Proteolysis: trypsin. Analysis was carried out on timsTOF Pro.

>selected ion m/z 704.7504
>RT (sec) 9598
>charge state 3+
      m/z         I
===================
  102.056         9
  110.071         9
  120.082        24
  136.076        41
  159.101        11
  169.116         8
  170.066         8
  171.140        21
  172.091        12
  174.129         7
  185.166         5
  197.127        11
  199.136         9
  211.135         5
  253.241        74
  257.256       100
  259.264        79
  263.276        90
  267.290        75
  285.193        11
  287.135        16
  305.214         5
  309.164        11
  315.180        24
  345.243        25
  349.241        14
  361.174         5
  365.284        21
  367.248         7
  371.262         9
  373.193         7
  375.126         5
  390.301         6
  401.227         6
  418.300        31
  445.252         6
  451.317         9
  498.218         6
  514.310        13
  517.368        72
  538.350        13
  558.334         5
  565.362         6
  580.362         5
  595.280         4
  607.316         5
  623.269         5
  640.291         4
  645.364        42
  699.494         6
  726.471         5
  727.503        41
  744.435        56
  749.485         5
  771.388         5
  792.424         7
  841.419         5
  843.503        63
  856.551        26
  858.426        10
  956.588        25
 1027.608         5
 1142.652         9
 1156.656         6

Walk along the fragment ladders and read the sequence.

Converting the precursor at m/z 704.7504 (3+) to neutral mass gives 2111.229 Da.

The y ions, taken from the C-terminus, build up from water plus a proton (19.018):
y? 445.252: +426.234 = an unassigned stretch
y? 558.334: +113.082 = L/I
y? 645.364: +87.030 = S
y? 744.435: +99.071 = V
y? 843.503: +99.068 = V
y? 956.588: +113.085 = L/I
y? 1142.652: +186.064 = a gap, perhaps W, or A + D, or E + G
Last y ion to MH+: 969.58 = an unassigned stretch

Take a proton (1.007) as the start and read the b series from the N-terminus:
b1 418.300: +417.293 = L/I with the terminal +304.21
b2 517.368: +99.068 = V
b4 727.503: +210.135 = a gap, perhaps L/I + P
b5 856.551: +129.048 = E
b7 1027.608: +171.057 = a gap, perhaps G + N
b8 1156.656: +129.048 = E

Across the two ladders, b 856.551 to the complement of y 1142.652: 114.04 = N
Across the two ladders, b 1027.608 to the complement of y 1142.652: 57.02 = G

That gives [+304.2071]-LV<210.135>ENGELVVSL<426.234>; these steps do not settle the rest. Read L as L or I.

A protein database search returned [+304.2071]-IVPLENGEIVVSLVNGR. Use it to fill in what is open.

PL weighs 210.137, for the gap of 210.135.
VNGR weighs 426.234, for the gap of 426.234.
Its calculated mass is 2111.227 Da, and the precursor gives 2111.229.

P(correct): 0.99
What each peak is: 102.056 -> immonium E | 305.214 -> tag ion | 390.301 -> a1 | 418.300 -> b1 | 445.252 -> y4 | 517.368 -> b2 | 558.334 -> y5 | 640.291 -> internal PLENGE | 645.364 -> y6 | 727.503 -> b4 | 744.435 -> y7 | 843.503 -> y8 | 856.551 -> b5 | 956.588 -> y9 | 1027.608 -> b7 | 1142.652 -> y11 | 1156.656 -> b8